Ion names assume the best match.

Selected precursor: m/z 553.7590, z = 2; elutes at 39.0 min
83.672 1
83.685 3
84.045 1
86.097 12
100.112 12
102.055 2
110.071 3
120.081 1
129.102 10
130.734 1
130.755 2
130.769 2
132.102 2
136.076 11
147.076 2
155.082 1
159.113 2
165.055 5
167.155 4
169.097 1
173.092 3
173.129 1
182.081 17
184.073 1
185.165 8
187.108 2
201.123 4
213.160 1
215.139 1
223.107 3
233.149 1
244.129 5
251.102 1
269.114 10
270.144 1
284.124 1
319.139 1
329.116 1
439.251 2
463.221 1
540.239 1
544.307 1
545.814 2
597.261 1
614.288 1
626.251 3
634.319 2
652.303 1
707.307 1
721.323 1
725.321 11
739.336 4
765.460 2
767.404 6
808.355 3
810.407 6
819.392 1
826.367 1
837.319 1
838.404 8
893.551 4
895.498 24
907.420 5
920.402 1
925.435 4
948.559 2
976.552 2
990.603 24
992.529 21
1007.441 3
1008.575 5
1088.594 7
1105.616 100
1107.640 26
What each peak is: 84.05 [E-18 immonium] | 86.10 [L/I immonium] | 102.06 [E immonium] | 110.07 [H immonium] | 136.08 [Y immonium] | 159.11 [a2] | 169.10 [b2-18] | 182.08 [y1] | 187.11 [b2] | 251.10 [y2-18] | 269.11 [y2] | 463.22 [b9^2] | 540.24 [b5] | 597.26 [b6] | 707.31 [b7-18] | 725.32 [b7] | 810.41 [a8] | 838.40 [b8] | 907.42 [b9-18] | 920.40 [y8] | 925.44 [b9] | 1007.44 [y9]
Likeliest peptide: VSESHGQLSY
Reliability: 99%
Alternatives: none found
Mods: none
Elemental formula: C47H71N13O18
Calculated monoisotopic mass: 1105.5040 Da
Mass error: -0.5 ppm
Backbone bonds with an ion: 7 of 9
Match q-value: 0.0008
Protein: OTU domain-containing protein 4 (OTUD4, Q01804)
Species: Homo sapiens
Residues the ladder does not order: E3-H5

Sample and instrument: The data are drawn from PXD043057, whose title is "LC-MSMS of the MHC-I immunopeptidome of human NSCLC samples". Origin (species): Homo sapiens. Sample details: material: lung tumor tissue; clinical group: non-small cell lung carcinoma; extract: MHC class I immunoprecipitation (W6/32), eluted peptides. These are peptides measured without any protease digest. Instrument for these spectra: orbitrap.